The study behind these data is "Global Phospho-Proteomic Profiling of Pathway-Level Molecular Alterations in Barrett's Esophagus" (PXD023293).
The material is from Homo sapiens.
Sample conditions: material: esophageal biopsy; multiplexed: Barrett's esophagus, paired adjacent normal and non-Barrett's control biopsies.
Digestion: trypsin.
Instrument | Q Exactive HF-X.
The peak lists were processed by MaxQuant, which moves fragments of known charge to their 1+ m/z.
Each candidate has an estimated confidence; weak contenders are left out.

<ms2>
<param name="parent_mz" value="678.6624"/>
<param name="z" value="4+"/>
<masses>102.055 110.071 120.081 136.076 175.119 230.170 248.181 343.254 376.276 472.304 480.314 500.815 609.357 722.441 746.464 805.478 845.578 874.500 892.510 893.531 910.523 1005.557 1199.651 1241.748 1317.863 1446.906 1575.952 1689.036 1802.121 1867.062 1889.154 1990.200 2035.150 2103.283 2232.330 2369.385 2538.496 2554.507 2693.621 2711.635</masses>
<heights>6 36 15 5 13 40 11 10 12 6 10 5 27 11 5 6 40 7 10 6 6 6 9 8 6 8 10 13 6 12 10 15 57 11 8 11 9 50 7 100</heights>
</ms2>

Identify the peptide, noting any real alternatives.
1. (tmt)-LHELTSLLEEK(tmt)DSLIK(tmt)R - 99%

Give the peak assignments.
p	2711.64
cleaved tag	230.17
y5	845.58
H immonium	110.07
b3	609.36
y13	1990.20
y10	1689.04
y1	175.12
b12	1867.06
y14	2103.28
y16	2369.39
b4	722.44
y12	1889.15
b2	480.31
b1	343.25
y9	1575.95
b6-18	892.51
y8	1446.91
y15	2232.33
y7	1317.86
b5-18	805.48
b6	910.52
y11	1802.12
E immonium	102.06